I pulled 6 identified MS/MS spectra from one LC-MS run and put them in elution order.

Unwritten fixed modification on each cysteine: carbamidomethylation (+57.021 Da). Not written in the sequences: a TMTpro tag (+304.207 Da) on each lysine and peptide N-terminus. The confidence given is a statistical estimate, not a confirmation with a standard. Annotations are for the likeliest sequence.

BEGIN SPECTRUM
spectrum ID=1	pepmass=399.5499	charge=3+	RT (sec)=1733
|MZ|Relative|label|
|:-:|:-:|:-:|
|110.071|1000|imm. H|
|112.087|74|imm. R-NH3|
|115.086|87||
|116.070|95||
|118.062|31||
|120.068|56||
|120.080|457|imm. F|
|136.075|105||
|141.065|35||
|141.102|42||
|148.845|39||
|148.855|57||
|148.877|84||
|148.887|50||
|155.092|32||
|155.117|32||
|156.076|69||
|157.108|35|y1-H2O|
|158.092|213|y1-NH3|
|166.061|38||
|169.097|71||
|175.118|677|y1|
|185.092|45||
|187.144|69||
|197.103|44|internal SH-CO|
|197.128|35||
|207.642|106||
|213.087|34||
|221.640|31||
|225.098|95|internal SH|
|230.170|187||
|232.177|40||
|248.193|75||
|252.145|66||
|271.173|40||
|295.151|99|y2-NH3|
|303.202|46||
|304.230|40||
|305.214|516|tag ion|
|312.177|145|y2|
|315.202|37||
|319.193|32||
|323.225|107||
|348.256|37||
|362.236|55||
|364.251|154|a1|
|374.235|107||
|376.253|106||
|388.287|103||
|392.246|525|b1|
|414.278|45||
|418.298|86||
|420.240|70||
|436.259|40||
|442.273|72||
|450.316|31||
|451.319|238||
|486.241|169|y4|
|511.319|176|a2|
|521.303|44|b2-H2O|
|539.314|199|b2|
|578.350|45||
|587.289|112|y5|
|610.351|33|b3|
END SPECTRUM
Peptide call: SFATSSHR (confidence 99%)
Explained intensity: 62%
Backbone bonds with an ion: 6 of 7
Protein match: Bcl-2-associated transcription factor 1 (Bclaf1, Q8K019)
Species: Mus musculus
Stretches of unproven order: none

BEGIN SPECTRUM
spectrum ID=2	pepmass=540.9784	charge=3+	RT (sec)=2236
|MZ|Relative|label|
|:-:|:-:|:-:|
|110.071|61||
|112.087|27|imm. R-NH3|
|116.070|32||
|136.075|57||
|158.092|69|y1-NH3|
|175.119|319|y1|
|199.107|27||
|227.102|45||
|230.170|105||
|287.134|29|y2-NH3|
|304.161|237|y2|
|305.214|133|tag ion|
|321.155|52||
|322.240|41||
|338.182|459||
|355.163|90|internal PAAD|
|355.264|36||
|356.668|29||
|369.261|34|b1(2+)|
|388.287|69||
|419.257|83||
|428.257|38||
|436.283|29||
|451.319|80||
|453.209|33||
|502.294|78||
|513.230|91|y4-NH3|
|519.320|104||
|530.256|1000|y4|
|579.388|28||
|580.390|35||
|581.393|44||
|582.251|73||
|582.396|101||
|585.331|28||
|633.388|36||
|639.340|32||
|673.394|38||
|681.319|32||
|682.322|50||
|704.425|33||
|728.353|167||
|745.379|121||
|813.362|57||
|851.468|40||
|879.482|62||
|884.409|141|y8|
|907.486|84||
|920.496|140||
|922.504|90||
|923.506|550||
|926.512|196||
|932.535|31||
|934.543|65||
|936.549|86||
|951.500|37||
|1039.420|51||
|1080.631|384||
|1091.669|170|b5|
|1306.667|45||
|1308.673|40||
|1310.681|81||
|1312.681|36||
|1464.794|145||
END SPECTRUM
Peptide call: KPAADPEER (confidence 95%)
Explained intensity: 34%
Backbone bonds with an ion: 4 of 8
Protein match: Zinc finger CCCH domain-containing protein 8 (Zc3h8, Q9JJ48)
Species: Mus musculus
Stretches of unproven order: P2-D5, P6-E7

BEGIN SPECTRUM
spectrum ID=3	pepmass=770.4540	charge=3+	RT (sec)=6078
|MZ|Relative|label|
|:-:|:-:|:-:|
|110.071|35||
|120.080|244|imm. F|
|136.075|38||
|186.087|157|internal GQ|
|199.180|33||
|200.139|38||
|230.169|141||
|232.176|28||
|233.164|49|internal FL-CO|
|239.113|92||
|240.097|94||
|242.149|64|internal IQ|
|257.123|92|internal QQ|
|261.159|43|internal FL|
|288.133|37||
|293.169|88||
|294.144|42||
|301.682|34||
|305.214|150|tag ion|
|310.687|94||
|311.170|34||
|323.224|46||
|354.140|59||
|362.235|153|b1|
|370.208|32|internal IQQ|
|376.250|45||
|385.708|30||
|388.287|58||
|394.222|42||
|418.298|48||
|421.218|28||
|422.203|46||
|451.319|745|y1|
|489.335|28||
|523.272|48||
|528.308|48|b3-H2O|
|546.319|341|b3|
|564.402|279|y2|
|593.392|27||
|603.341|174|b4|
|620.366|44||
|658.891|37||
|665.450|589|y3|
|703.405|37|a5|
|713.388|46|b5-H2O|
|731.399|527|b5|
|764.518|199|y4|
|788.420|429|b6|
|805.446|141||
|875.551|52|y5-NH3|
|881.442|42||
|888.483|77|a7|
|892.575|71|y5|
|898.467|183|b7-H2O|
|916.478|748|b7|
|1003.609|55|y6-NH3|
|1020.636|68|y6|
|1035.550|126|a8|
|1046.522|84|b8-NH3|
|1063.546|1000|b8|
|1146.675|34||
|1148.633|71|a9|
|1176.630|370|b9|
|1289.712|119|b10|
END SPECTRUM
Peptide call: GPSGQGQFLIQQVTLK (confidence 99%)
Explained intensity: 82%
Backbone bonds with an ion: 14 of 15
Protein match: Mannosyl-oligosaccharide glucosidase (Mogs, Q80UM7)
Species: Mus musculus
Stretches of unproven order: P2-S3

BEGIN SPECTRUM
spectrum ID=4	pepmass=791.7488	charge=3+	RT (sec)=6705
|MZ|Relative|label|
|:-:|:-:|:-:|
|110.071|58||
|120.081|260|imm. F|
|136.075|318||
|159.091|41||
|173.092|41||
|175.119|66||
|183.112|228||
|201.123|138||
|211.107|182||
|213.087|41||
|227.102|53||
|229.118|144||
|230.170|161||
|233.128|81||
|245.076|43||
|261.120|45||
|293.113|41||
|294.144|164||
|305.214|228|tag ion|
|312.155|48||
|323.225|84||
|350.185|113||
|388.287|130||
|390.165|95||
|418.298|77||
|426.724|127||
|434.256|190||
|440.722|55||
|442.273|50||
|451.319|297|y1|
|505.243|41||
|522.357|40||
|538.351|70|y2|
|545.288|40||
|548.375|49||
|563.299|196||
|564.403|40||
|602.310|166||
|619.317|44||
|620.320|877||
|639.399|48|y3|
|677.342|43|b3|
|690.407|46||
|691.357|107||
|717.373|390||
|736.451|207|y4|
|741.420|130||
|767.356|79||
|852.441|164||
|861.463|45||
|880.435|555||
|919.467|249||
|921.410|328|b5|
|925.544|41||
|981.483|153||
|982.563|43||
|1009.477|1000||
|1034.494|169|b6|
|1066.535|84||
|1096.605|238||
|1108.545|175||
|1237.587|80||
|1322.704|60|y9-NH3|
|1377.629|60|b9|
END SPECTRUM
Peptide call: NEEEDIVEDLFPTSK (confidence 95%)
Explained intensity: 18%
Backbone bonds with an ion: 8 of 14
Protein match: X-ray repair cross-complementing protein 5 (Xrcc5, P27641)
Species: Mus musculus
Stretches of unproven order: N1-E3, E4-D5, V7-D9, L10-F11

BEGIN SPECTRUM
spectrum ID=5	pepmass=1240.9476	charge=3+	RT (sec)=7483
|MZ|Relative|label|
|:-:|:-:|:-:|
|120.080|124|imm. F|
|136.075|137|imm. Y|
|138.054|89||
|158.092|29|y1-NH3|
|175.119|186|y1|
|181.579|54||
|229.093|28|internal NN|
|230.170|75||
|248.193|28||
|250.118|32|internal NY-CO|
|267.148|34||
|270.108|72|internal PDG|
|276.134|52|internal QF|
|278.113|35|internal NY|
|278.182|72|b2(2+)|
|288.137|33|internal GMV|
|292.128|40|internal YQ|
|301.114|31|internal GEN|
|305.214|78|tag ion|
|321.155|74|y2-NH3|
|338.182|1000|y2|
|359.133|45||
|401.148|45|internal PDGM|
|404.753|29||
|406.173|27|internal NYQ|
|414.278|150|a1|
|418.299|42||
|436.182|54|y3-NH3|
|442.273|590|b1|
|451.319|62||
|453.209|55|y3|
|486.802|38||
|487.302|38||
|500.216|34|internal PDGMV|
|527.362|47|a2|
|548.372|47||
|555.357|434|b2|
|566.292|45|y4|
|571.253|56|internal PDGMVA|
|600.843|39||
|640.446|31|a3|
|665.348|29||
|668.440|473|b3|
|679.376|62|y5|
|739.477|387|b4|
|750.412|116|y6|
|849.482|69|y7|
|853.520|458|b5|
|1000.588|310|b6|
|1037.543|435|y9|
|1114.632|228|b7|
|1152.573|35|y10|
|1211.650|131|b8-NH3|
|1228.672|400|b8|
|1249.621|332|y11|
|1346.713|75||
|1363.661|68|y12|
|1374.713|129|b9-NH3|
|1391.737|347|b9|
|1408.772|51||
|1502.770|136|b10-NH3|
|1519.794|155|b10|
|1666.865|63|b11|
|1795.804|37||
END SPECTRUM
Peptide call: HILANFNNYQFFIGENMNPDGMVALLDYR (confidence 99%)
Explained intensity: 91%
Backbone bonds with an ion: 22 of 28
Protein match: Translationally-controlled tumor protein (Tpt1, P63028)
Species: Mus musculus
Stretches of unproven order: F12-M17, G21-M22

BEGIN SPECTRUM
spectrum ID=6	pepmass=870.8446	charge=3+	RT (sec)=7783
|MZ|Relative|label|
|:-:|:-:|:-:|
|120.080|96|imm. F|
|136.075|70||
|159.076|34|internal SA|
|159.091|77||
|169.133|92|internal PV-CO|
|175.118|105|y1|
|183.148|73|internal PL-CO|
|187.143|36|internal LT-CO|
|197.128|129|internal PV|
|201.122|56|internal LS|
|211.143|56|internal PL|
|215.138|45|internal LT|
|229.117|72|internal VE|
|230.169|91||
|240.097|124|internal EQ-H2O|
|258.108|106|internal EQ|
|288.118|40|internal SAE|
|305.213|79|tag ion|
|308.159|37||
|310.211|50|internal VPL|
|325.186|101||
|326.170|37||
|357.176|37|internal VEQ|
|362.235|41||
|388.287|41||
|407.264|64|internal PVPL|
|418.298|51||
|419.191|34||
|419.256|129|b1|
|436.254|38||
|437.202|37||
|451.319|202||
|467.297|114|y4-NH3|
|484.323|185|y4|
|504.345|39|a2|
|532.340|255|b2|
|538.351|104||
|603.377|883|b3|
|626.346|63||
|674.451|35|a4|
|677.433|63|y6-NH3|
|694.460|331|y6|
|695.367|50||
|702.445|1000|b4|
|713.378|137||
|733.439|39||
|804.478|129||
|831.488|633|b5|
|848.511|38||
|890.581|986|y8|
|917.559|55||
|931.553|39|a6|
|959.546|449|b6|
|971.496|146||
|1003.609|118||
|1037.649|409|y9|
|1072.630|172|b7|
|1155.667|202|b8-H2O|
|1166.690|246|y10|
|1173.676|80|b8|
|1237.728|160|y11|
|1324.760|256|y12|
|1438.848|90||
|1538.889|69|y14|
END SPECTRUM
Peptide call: NLAVEQLTLSAEFPVPLPVLR (confidence 99%)
Explained intensity: 81%
Backbone bonds with an ion: 16 of 20
Protein match: Large ribosomal subunit protein mL44 (Mrpl44, Q9CY73)
Species: Mus musculus
Stretches of unproven order: P14-V15, P16-L17, P18-L20

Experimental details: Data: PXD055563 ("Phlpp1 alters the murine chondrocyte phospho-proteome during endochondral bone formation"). Sample source (organism): Mus musculus. Sample conditions: material: chondrocytes; extract: total protein (unenriched); fraction: 03. The digestion used trypsin. The measurements were made on Orbitrap Fusion Lumos.